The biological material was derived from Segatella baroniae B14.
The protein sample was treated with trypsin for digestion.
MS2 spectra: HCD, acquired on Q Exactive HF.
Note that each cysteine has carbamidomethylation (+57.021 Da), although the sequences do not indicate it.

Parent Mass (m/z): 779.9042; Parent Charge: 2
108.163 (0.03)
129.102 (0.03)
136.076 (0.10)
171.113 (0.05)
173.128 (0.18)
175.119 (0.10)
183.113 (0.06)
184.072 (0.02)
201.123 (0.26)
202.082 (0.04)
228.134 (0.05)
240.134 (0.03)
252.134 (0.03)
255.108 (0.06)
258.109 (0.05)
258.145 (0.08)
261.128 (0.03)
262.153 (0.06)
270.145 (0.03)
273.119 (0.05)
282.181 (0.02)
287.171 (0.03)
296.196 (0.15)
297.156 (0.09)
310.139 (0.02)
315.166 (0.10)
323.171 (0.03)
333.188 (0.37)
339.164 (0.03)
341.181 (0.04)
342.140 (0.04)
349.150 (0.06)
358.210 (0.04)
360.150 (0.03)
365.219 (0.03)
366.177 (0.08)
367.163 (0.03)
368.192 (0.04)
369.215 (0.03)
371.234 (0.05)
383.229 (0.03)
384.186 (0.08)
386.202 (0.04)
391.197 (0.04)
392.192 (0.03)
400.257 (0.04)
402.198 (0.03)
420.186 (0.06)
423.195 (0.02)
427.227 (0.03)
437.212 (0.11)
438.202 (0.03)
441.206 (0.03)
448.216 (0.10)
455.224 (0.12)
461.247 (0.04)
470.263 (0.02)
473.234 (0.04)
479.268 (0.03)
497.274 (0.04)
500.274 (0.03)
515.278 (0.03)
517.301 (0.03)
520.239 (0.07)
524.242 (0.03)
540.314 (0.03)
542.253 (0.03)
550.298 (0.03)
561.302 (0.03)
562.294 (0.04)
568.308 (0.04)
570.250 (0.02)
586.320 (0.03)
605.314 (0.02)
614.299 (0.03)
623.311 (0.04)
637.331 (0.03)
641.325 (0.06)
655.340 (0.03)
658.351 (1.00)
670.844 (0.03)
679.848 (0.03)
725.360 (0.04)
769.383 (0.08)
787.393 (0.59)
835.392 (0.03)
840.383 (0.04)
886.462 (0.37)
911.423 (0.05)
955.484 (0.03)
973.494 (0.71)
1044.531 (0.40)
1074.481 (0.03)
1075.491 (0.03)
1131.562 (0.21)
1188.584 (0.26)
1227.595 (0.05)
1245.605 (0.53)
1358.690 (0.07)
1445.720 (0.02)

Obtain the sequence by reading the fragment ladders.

At charge 2+, a precursor m/z of 779.9042 gives a neutral mass of 1557.794 Da.

From a start of water plus a proton (19.018), the y ions read from the C-terminal end:
y1 175.119: +156.101 = R
y2 262.153: +87.034 = S
y3 333.188: +71.035 = A
y4 448.216: +115.028 = D
y5 561.302: +113.086 = L/I
y6 658.351: +97.049 = P
y7 787.393: +129.042 = E
y8 886.462: +99.069 = V
y9 973.494: +87.032 = S
y10 1044.531: +71.037 = A
y11 1131.562: +87.031 = S
y12 1188.584: +57.022 = G
y13 1245.605: +57.021 = G
y14 1358.690: +113.085 = L/I
y15 1445.720: +87.030 = S
Step from the last y ion to MH+: 113.08 = L/I

b series read N-terminus first; origin at a proton (1.007):
b2 201.123: +200.116 = a gap consistent with L/I + S, or T + V
b 515.278: +314.155 = a gap consistent with K + W, or Q + W
b 586.320: +71.042 = A

Match = LSLGGSASVEPLDASR, mass (calc.) = 1557.800 Da. The mass differences alone cannot distinguish L from I.

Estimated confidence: 0.99
Ions assigned:
171.113: int. LG
173.128: a2
175.119: y1
183.113: b2-H2O
184.072: int. GGS-H2O
201.123: b2
202.082: int. GGS
228.134: int. LGG
240.134: int. SLG-H2O
258.145: int. SLG
262.153: y2
273.119: int. GGSA
296.196: b3-H2O
315.166: int. SLGG
333.188: y3
448.216: y4
497.274: b6-H2O
515.278: b6
561.302: y5
568.308: b7-H2O
586.320: b7
614.299: y13-H2O²⁺
623.311: y13²⁺
641.325: y6-NH3
655.340: b8-H2O
658.351: y6
670.844: y14-H2O²⁺
679.848: y14²⁺
769.383: y7-H2O
787.393: y7
886.462: y8
955.484: y9-H2O
973.494: y9
1044.531: y10
1131.562: y11
1188.584: y12
1227.595: y13-H2O
1245.605: y13
1358.690: y14
1445.720: y15
Probably mixed in: KNYDNVTPTEVYADYTGASAR, charge 3, m/z 779.03; its peaks: y5 461.247, y6 562.294, y7 725.360, b7 835.392, y8 840.383, y9 911.423, y10 1074.481